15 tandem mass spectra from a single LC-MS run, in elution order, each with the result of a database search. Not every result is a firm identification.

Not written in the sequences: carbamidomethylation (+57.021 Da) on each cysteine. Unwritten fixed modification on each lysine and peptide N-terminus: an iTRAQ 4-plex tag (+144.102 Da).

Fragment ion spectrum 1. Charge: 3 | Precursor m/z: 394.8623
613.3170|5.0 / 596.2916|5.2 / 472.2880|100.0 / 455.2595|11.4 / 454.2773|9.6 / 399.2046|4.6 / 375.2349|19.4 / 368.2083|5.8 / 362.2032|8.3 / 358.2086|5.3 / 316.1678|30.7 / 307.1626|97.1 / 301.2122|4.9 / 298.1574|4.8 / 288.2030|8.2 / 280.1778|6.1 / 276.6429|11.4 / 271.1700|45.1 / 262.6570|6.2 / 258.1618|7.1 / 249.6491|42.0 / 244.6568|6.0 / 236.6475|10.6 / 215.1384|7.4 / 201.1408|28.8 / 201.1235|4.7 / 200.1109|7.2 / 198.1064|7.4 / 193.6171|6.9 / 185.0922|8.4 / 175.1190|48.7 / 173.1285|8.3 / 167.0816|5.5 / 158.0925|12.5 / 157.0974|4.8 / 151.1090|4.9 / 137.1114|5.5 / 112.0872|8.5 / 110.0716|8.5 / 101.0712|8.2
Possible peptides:
  RQS[+79.9663]DPSIR (near certain, 99%)
Residues the ladder does not order: S3-D4
Assigned peaks:
imm. Q 101.07
imm. R-NH3 112.09
b1 2+ 151.11
internal PS-CO 157.10
y1-NH3 158.09
internal PS-H2O 167.08
internal SI-CO 173.13
y1 175.12
internal PS 185.09
internal SI 201.12
b2 2+ 215.14
y4 2+ 236.65
b3-H3PO4 2+ 249.65
y2 288.20
b1 301.21
b4-H3PO4 2+ 307.16
y3-NH3 358.21
p-H3PO4 3+ 362.20
y3 375.23
b6-H3PO4 2+ 399.20
y4-H2O 454.28
y4-NH3 455.26
y4 472.29
b4-H3PO4 613.32

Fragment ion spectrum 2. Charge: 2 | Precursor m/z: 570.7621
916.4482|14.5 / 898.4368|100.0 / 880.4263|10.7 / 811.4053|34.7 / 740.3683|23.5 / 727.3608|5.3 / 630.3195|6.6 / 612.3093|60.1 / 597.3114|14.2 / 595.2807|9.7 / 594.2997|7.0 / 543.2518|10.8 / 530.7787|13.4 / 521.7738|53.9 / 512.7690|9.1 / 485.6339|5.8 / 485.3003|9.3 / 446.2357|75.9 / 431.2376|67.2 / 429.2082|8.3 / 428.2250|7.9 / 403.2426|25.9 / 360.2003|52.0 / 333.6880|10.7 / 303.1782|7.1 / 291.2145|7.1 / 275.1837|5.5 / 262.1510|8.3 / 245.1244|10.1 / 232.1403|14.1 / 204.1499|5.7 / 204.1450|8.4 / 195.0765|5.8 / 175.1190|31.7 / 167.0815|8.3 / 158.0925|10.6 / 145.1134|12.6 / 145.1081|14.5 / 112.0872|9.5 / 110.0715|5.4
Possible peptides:
  SAGAPS[+79.9663]PSSR (near certain, 99%)
Residues the ladder does not order: P5-S6, P7-S8
Assigned peaks:
imm. R-NH3 112.09
cleaved tag 145.11
y1-NH3 158.09
y1 175.12
a1 204.15
b1 232.14
y2-NH3 245.12
y2 262.15
a2 275.18
b2 303.18
b3 360.20
a4 403.24
y4-H2O 428.23
y4-NH3 429.21
b4 431.24
y4 446.24
p-H3PO4 2+ 521.77
b6-H3PO4 597.31
y6-H3PO4 612.31
y8-H3PO4 740.37
y9-H3PO4 811.41

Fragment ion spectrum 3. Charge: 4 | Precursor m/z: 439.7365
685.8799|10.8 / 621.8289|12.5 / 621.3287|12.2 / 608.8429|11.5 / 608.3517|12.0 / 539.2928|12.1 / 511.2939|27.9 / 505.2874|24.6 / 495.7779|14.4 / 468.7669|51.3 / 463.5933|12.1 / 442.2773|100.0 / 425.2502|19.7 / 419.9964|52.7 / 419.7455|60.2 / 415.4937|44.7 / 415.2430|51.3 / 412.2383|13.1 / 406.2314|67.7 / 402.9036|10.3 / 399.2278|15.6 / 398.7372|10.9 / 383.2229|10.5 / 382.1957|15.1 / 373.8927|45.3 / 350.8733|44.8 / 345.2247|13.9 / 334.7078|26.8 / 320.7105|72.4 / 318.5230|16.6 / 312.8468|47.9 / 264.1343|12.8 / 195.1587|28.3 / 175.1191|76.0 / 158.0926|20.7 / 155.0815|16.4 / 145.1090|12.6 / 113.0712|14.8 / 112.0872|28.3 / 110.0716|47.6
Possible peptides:
  KGGHERPPS[+79.9663]PGLR (near certain, 99%)
Residues the ladder does not order: K1-H4, G11-L12
Assigned peaks:
imm. H 110.07
imm. R-NH3 112.09
cleaved tag 145.11
internal PG 155.08
y1-NH3 158.09
y1 175.12
b6 3+ 318.52
b4 2+ 334.71
y3 345.22
b7 3+ 350.87
b8 3+ 383.22
b5 2+ 399.23
p-H3PO4 4+ 415.24
p-H3PO4 4+ 13C 415.49
y4-NH3 425.25
y4 442.28
b6-NH3 2+ 468.77
y9-H3PO4 2+ 495.78
y5-H3PO4 511.29
y6-H3PO4 608.35
b9-H3PO4 2+ 608.84
y12-H3PO4 2+ 621.33
y12-H3PO4 2+ 13C 621.83
b11-H3PO4 2+ 685.88

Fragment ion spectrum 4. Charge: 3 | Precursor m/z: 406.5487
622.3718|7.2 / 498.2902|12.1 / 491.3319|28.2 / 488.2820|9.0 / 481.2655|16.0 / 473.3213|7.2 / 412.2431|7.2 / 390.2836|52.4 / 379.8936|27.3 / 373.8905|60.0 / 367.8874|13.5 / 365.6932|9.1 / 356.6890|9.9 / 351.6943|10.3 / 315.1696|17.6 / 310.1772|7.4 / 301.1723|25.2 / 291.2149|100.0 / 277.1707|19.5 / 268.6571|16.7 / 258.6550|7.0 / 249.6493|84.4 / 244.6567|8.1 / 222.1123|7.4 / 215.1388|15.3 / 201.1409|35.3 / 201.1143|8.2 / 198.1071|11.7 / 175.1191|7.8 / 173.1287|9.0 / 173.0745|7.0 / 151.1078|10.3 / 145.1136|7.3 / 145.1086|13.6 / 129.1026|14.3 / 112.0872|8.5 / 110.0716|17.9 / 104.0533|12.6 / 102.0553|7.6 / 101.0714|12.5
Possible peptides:
  RQS[+79.9663]MTVK (near certain, 99%)
Residues the ladder does not order: none
Assigned peaks:
imm. Q 101.07
imm. M 104.05
imm. R-NH3 112.09
cleaved tag 145.11
b1 2+ 151.11
b2 2+ 215.14
b3-H3PO4 2+ 249.65
y1 291.21
b4-H3PO4 2+ 315.17
b5-H3PO4 2+ 365.69
p-H3PO4 3+ 373.89
y2 390.28
b2-NH3 412.24
y3-H2O 473.32
y3 491.33
b3-H3PO4 498.29
y4 622.37

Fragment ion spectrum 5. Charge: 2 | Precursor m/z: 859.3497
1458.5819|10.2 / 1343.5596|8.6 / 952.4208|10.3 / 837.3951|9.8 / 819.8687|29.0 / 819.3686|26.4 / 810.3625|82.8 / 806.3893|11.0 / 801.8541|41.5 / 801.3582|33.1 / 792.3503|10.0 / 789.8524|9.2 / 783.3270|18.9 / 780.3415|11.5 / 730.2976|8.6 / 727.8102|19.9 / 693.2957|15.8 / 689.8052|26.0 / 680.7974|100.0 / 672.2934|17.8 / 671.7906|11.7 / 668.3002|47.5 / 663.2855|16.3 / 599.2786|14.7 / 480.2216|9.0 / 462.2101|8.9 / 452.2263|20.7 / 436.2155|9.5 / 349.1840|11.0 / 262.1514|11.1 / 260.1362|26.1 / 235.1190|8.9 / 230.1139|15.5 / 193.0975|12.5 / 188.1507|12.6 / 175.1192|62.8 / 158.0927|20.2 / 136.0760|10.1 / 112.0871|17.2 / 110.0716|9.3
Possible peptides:
  DGYGGSRDS[+79.9663]YSSSR (near certain, 99%)
Residues the ladder does not order: G2-Y3, G4-R7
Assigned peaks:
imm. R-NH3 112.09
imm. Y 136.08
y1-NH3 158.09
y1 175.12
b1 260.14
y2 262.15
y3 349.18
y4 436.22
a3 452.23
b3-H2O 462.21
b3 480.22
y5 599.28
b6-H2O 663.29
y6-H3PO4 668.30
y13-H3PO4 2+ 680.80
y7-H3PO4 783.33
p-H3PO4 2+ 810.36
b7 837.40
b8 952.42

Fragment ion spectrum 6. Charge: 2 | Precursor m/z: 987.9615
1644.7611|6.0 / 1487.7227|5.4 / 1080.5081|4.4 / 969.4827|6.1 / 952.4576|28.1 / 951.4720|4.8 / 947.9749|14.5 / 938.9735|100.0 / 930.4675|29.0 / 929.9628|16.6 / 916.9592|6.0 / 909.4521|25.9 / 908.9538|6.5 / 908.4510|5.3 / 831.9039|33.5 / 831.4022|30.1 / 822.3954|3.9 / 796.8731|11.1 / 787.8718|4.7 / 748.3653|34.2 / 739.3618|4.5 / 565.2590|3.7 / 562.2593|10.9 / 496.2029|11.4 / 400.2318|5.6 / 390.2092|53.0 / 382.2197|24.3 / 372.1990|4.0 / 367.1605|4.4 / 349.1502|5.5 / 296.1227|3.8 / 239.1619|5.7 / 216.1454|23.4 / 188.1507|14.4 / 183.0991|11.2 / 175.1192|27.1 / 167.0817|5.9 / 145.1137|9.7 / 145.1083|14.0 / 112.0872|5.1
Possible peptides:
  APS[+79.9663]PTAEQPPGRGDNTR (toss-up, 50%)
  APSPT[+79.9663]AEQPPGRGDNTR (toss-up, 40%)
Assigned peaks, taking the likeliest candidate:
imm. R-NH3 112.09
cleaved tag 145.11
y1 175.12
a1 188.15
b1 216.15
y3-H2O 372.20
b3-H3PO4 382.22
y3 390.21
y5 562.26
y14-H2O 2+ 739.36
y14 2+ 748.37
y16-H3PO4 2+ 831.40
y16-H3PO4 2+ 13C 831.90
b8-H3PO4 908.45
p-H3PO4 2+ 938.97
y9-H2O 951.47
y9-NH3 952.46
y9 969.48
y10-NH3 1080.51
b14-H3PO4 1487.72

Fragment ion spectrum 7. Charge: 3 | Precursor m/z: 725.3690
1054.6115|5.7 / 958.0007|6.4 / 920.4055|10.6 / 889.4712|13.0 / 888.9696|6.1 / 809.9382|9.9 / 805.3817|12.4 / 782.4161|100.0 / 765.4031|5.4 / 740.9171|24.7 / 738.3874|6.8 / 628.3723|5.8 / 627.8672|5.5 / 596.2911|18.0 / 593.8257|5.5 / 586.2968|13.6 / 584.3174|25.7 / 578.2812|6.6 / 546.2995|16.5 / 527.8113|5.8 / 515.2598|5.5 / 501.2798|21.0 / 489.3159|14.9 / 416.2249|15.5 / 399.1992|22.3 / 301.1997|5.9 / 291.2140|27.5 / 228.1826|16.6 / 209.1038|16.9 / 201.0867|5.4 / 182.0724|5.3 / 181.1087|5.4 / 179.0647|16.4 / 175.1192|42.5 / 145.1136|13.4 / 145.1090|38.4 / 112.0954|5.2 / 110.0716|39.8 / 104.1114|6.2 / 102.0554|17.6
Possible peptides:
  HASSS[+79.9663]PESLKPTPAPGSR (likely, 65%)
  HAS[+79.9663]SSPESLKPTPAPGSR (long shot, 15%)
  HASS[+79.9663]SPESLKPTPAPGSR (long shot, 10%)
Assigned peaks, taking the likeliest candidate:
imm. E 102.06
imm. H 110.07
cleaved tag 145.11
y1 175.12
y4-NH3 399.20
y4 416.22
y9 2+ 527.81
y6 584.32
b5-H3PO4 596.29
y11 2+ 627.87
y11 2+ 13C 628.37
y13 2+ 740.92
y8 782.42
y9 1054.61

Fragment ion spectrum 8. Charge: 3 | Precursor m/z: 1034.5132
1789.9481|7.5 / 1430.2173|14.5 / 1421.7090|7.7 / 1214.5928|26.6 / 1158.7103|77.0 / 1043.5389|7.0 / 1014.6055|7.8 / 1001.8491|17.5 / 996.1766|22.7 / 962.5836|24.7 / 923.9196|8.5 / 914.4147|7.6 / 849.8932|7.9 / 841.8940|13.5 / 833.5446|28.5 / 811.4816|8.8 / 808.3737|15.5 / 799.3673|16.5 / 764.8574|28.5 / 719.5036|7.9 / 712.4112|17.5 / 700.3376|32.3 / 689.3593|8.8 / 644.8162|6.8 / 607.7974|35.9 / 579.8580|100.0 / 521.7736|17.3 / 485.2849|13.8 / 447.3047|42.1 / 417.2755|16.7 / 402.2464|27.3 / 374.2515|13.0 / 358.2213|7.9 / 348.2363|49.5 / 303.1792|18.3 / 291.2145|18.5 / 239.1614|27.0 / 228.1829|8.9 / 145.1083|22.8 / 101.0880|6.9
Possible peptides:
  GTVTGERQS[+79.9663]GDGQESTEPVENKVGK (very likely, 90%)
  GTVT[+79.9663]GERQSGDGQESTEPVENKVGK (long shot, 5%)
Residues the ladder does not order: G1-T2, T4-E6, R7-D11, G12-E17, P18-V19
Assigned peaks, taking the likeliest candidate:
cleaved tag 145.11
y1 291.21
b2 303.18
y2 348.24
a3 374.25
b3 402.25
y5 2+ 417.28
y3 447.30
b4-H2O 485.28
b9-H3PO4 2+ 521.77
y8 2+ 579.86
b11-H3PO4 2+ 607.80
b6 689.36
b13-H3PO4 2+ 700.34
internal PVENK 712.41
y4 719.50
b14-H3PO4 2+ 764.86
b15-H3PO4 2+ 808.37
internal PVENKV 811.48
y5 833.54
y6 962.58
p-H3PO4 3+ 1001.85
y8 1158.71
b11-H3PO4 1214.59
y14 1789.95

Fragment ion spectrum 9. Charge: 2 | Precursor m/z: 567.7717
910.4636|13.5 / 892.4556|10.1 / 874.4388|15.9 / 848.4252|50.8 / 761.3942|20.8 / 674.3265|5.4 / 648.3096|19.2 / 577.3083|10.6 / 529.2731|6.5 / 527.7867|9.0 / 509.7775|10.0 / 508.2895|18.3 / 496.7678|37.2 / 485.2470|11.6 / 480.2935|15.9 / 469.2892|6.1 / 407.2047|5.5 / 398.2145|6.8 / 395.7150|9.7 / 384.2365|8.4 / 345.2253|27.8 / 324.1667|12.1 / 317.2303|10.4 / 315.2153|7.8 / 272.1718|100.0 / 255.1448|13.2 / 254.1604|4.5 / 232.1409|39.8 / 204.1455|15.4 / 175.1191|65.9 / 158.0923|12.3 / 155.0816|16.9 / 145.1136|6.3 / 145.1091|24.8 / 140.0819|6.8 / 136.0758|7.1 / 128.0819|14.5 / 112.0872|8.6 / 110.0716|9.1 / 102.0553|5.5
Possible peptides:
  SLYSTS[+79.9663]PR (very likely, 85%)
  SLYS[+79.9663]TSPR (long shot, 15%)
Residues the ladder does not order: S4-S6
Assigned peaks, taking the likeliest candidate:
imm. R-NH3 112.09
imm. Y 136.08
cleaved tag 145.11
y1-NH3 158.09
y1 175.12
a1 204.15
b1 232.14
y2-H2O 254.16
y2-NH3 255.14
y2 272.17
a2 317.23
b2 345.23
a3 480.29
b3 508.29
y5-H3PO4 529.27
b4-H2O 577.31

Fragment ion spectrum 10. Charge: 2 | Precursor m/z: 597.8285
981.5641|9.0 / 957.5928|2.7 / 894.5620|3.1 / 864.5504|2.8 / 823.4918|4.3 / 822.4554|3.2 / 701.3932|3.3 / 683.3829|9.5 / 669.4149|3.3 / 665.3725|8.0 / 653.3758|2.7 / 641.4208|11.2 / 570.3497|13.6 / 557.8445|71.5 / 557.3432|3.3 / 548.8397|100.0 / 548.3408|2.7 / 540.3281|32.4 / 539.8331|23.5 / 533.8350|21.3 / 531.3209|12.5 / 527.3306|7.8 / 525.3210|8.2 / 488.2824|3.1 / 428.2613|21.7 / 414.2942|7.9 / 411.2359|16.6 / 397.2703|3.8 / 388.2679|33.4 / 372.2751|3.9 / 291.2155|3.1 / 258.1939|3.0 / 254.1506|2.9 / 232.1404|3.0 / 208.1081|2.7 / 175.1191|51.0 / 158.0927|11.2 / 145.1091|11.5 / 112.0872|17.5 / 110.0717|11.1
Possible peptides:
  LRSS[+79.9663]VPGVR (likely, 70%)
  LRS[+79.9663]SVPGVR (long shot, 30%)
Assigned peaks, taking the likeliest candidate:
imm. R-NH3 112.09
cleaved tag 145.11
y1-NH3 158.09
y1 175.12
internal VPG 254.15
b1 258.19
b2-NH3 397.27
y4-NH3 411.24
b2 414.29
y4 428.26
y5 527.33
p-H3PO4 2+ 548.84
b4-H3PO4 570.35
b5-H3PO4 669.41
y7-H3PO4 683.38
b7-H3PO4 823.49

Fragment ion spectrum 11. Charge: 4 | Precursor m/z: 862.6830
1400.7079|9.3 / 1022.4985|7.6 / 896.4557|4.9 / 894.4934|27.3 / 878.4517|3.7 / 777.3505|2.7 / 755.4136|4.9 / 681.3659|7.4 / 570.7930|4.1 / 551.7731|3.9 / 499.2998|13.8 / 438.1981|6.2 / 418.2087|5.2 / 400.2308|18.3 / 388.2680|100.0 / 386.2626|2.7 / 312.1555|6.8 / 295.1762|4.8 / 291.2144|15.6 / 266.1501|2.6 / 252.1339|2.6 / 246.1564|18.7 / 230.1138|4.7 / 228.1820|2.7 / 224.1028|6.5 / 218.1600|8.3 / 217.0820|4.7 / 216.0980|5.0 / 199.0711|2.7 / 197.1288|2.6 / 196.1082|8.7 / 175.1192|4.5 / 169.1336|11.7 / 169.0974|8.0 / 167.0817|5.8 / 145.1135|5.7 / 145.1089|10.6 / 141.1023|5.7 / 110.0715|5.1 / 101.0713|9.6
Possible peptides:
  TPGPPSSQGS[+79.9663]PVDTQPAAQKDSSQTLEPK (very likely, 85%)
Residues the ladder does not order: P2-G3, P4-S6, S7-Q8, G9-Q15, P16-E27
Assigned peaks:
imm. Q 101.07
internal PA-CO 141.10
cleaved tag 145.11
internal PA 169.10
internal PV-CO 169.13
internal PV 197.13
internal DT-H2O 199.07
internal SQ 216.10
internal DT 217.08
a1 218.16
internal TQ 230.11
b1 246.16
internal PGP 252.13
y1 291.21
internal PVD 312.16
y2 388.27
b3 400.23
y3-H2O 499.30
b6 681.37
internal PAAQKD 755.41
b8-H2O 878.45
y14 2+ 894.49
b8 896.46
b10-H3PO4 1022.50

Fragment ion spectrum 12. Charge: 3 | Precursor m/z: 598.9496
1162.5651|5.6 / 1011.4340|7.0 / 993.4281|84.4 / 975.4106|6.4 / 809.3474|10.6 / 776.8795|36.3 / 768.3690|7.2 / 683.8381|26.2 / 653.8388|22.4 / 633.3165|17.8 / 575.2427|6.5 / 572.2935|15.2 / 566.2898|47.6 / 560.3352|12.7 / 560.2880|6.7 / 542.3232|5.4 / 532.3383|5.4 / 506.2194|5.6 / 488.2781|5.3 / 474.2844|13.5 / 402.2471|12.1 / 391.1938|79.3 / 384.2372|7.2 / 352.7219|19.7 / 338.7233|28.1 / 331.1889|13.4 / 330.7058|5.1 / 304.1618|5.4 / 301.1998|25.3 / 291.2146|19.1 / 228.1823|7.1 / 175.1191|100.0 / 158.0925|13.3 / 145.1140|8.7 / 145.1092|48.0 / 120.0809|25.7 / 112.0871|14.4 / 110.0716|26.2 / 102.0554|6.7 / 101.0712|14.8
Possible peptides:
  WTKPSSFS[+79.9663]DSER (near certain, 98%)
Residues the ladder does not order: T2-K3, P4-S6, F7-S8
Assigned peaks:
imm. E 102.06
imm. R-NH3 112.09
imm. F 120.08
cleaved tag 145.11
y1-NH3 158.09
y1 175.12
y2 304.16
b1 331.19
b3 2+ 352.72
y3 391.19
b6 2+ 488.28
y4 506.22
p-H3PO4 3+ 566.29
y5-H3PO4 575.24
y10-H3PO4 2+ 633.32
b9-H3PO4 2+ 653.84
y11-H3PO4 2+ 683.84
y7-H3PO4 809.35
y9-H3PO4 993.43

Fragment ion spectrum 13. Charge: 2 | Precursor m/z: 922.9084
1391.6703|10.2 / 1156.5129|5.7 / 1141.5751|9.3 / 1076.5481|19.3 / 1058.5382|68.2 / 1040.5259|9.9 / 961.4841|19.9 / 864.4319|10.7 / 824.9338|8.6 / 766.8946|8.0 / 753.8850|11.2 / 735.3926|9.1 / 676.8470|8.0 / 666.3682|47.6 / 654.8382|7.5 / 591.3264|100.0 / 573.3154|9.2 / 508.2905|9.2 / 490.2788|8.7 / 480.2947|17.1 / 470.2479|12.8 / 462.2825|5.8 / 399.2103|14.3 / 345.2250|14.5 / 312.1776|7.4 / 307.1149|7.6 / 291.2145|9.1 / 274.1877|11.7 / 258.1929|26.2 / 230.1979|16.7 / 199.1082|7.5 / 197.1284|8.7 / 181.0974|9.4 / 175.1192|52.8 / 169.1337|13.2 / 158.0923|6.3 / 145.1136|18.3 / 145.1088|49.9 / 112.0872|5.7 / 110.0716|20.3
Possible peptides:
  ISYT[+79.9663]PPES[+79.9663]PVASHR (near certain, 99%)
Residues the ladder does not order: P5-S8, P9-V10
Assigned peaks:
imm. H 110.07
imm. R-NH3 112.09
cleaved tag 145.11
y1-NH3 158.09
internal PV-CO 169.13
y1 175.12
internal PV 197.13
a1 230.20
b1 258.19
y2 312.18
b2 345.23
y3 399.21
y4 470.25
a3 480.29
b3-H2O 490.28
b3 508.29
b4-H3PO4 591.33
y6 666.37
y7-H3PO4 735.39
y8-H3PO4 864.43
y9-H3PO4 961.48
y10-H3PO4 1058.54
y10 1156.51

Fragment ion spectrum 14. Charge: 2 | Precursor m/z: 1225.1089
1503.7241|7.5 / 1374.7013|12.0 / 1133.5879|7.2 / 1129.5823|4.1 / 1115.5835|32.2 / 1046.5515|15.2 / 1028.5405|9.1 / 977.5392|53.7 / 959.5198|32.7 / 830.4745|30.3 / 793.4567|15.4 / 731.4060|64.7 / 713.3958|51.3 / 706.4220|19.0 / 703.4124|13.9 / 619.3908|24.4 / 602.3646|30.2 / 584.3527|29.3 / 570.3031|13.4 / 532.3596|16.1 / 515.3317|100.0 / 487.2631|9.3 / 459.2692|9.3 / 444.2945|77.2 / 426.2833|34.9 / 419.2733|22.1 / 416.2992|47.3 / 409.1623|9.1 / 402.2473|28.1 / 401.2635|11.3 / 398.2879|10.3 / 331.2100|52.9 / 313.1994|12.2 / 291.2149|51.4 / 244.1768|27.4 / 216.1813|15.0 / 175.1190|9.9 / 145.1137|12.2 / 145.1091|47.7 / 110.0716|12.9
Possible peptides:
  VSIASEVESTASS[+79.9663]PSSSSLQK (likely, 75%)
  VSIASEVESTAS[+79.9663]SPSSSSLQK (long shot, 20%)
Assigned peaks, taking the likeliest candidate:
cleaved tag 145.11
a1 216.18
b1 244.18
y1 291.21
b2-H2O 313.20
b2 331.21
y2-H2O 401.26
y2-NH3 402.25
a3 416.30
y2 419.27
b3-H2O 426.28
b3 444.29
b4 515.33
y3 532.36
b5-H2O 584.35
b5 602.36
y4 619.39
a6 703.41
y5 706.42
b6-H2O 713.40
b6 731.41
y6 793.46
b7 830.47
b8 959.52
y8 977.54
b9-H2O 1028.54
b9 1046.55
b10-H2O 1129.58
y10-H3PO4 1133.59

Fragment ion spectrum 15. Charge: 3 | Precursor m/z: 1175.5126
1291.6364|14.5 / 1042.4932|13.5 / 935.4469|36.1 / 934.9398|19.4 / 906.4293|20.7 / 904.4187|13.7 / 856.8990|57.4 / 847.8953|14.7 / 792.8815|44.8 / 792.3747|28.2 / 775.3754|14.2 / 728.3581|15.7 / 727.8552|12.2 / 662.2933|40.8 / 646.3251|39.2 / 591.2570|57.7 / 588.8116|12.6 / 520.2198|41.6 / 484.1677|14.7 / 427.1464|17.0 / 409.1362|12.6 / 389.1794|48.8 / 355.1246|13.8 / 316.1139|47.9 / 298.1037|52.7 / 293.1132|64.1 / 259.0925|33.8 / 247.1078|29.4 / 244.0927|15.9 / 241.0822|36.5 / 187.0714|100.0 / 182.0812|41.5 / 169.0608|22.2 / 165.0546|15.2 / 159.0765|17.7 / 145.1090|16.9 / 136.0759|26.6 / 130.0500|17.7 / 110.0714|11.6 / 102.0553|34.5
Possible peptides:
  EDMAALEKDYEEVGVDSVEGEGEEEGEEY (near certain, 99%)
Residues the ladder does not order: E1-D2, V15-E28
Assigned peaks:
imm. E 102.06
imm. Y 136.08
cleaved tag 145.11
internal EG-CO 159.08
internal EG-H2O 169.06
y1 182.08
internal EG 187.07
internal EE-H2O 241.08
internal GEG 244.09
internal EE 259.09
y2-H2O 293.11
internal EGE-H2O 298.10
internal EGE 316.11
b2 389.18
b3 520.22
b8 2+ 588.81
b4 591.26
b9 2+ 646.33
b5 662.29
b10 2+ 727.86
b10 2+ 13C 728.36
b6 775.38
b11 2+ 792.37
b11 2+ 13C 792.88
b12-H2O 2+ 847.90
b12 2+ 856.90
b7 904.42
b13 2+ 906.43
b14 2+ 934.94
b14 2+ 13C 935.45
b9 1291.64

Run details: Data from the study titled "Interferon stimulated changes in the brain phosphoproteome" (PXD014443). Taxonomy: Mus musculus. Experimental condition: material: primary astrocytes; extract: singly phosphorylated peptides; fraction: 2. Digestion was done with trypsin. Instrument for these spectra: Q Exactive.